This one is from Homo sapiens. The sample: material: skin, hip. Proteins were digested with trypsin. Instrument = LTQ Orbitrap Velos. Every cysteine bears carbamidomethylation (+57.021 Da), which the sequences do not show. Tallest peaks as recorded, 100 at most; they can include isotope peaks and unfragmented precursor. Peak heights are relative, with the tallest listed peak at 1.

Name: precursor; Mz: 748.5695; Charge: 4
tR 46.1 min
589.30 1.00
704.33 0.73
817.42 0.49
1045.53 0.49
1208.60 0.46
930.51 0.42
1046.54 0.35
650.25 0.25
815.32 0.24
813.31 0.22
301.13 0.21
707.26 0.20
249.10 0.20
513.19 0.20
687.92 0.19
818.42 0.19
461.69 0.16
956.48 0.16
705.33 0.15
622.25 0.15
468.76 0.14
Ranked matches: {"SCHQHYHSMDEFSHYDLLDANTQR": "probable"}
Modified residues: only the fixed ones; From protein: Protein-lysine 6-oxidase (LOX, P28300); Protein positions: 290-313; Species: Homo sapiens; Observed mass: 2990.249 Da; Termini: one end was not made by the enzyme
Assignments: [(589.30, "y(5)"), (704.33, "y(6)"), (817.42, "y(7)"), (930.51, "y(8)"), (1045.53, "y(9)"), (1208.60, "y(10)"), (513.19, "b(4)"), (650.25, "b(5)"), (813.31, "b(6)"), (687.92, "b(16)³⁺"), (301.13, "HY internal"), (818.42, "y(7) iso1")]